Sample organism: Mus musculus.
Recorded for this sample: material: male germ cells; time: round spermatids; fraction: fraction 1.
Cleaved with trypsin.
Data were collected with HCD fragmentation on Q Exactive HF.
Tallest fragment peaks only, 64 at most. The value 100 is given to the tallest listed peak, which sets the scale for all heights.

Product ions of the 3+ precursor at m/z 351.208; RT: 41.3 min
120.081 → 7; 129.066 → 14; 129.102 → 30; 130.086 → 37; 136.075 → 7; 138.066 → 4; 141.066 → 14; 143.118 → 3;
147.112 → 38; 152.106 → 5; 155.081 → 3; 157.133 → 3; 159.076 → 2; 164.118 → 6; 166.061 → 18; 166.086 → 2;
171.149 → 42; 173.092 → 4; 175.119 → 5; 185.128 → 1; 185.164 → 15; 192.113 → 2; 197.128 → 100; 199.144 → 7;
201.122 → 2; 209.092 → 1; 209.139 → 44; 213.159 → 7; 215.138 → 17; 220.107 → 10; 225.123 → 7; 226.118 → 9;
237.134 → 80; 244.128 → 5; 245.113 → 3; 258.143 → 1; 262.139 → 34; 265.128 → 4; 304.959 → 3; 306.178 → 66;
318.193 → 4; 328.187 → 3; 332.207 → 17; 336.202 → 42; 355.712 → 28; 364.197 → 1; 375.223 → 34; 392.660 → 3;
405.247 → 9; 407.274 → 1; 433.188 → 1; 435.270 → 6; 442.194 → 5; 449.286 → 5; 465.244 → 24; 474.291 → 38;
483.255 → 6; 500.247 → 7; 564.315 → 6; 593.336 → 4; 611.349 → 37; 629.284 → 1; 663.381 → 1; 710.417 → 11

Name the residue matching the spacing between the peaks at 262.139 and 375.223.
Subtraction gives 113.084, which matches the residue mass of leucine or isoleucine (L/I) (113.084).

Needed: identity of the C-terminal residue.
Lysine (K)

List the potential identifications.
ELVVHVLDK, confident

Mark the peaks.
306.178 [y5++], 336.202 [int(VVH)], 474.291 [y4], 147.112 [y1], 130.086 [y1-NH3], 611.349 [y5], 262.139 [y2], 375.223 [y3], 129.102 [y1-H2O], 355.712 [y6++], 465.244 [int(HVLD)], 215.138 [a2], 710.417 [y6], 405.247 [y7++], 225.123 [b2-H2O], 435.270 [int(VVHV)], 244.128 [y2-H2O], 449.286 [int(LVVH)], 593.336 [y5-H2O], 328.187 [int(VLD)], 245.113 [y2-NH3]

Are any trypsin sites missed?
Missed sites: 0.

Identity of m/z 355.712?
m/z 355.712 represents y6++, namely the last 6 residues (VHVLDK), charge 2+.